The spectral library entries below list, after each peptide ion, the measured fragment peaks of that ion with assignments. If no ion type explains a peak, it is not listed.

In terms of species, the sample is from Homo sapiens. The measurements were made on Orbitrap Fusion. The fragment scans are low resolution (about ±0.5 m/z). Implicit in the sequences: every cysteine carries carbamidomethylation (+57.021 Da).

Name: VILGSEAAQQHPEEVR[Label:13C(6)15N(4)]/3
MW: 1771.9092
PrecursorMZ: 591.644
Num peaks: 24
185.2 100 y1 or a2
213.2 38 b2
284.2 25 y2
413.3 11 y3
552.2 8 y9^2
587.7 8 y10^2
621.3 6 y5-H2O
639.3 73 y5
640.3 28 y5 iso1
696.0 9 y12^2
724.4 23 y13^2
776.4 38 y6
777.3 18 y6 iso1
780.7 10 y14^2
887.4 7 y7-NH3
904.4 27 y7
905.4 11 y7 iso1
1015.4 7 y8-NH3
1032.4 20 y8
1033.4 11 y8 iso1
1103.5 19 y9
1104.5 12 y9 iso1
1174.5 10 y10
1175.6 6 y10 iso1
Reliability: 0.99

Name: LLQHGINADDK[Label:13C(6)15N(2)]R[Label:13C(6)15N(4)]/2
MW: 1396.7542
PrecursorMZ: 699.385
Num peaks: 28
185.1 27 y1
199.1 20 a2
227.1 14 b2
321.2 100 y2
355.2 11 b3
436.2 18 y3
464.3 13 a4
492.3 9 b4
522.4 51 y9^2
549.3 11 b5
586.3 11 y10^2
622.2 7 y5
662.4 8 b6
719.3 6 y6-NH3
736.3 25 y6
737.3 7 y6 iso1
849.4 18 y7
850.4 6 y7 iso1
888.4 9 y8-H2O
906.4 82 y8
907.4 38 y8 iso1
962.5 5 b9
1043.4 50 y9
1044.4 28 y9 iso1
1077.4 16 b10
1078.4 12 b10 iso1
1154.5 8 y10-NH3
1171.5 9 y10
Reliability: 0.99

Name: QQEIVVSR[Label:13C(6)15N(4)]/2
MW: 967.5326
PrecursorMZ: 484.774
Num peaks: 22
101.0 15 a1
185.1 41 y1
239.1 31 b2-H2O
240.1 54 b2-NH3
254.1 22 y2-H2O
272.1 34 y2
353.2 22 y3-H2O
368.1 15 b3-H2O
369.1 42 b3-NH3
370.2 11 b3-NH3 iso1
371.2 62 y3
453.2 14 y4-NH3
470.2 97 y4
471.2 19 y4 iso1
475.9 100 prec-H2O^2
481.2 13 b4-H2O
566.3 12 y5-NH3
583.3 66 y5
584.5 14 y5 iso1
694.4 15 y6-H2O
712.4 76 y6
713.3 27 y6 iso1
Reliability: 0.99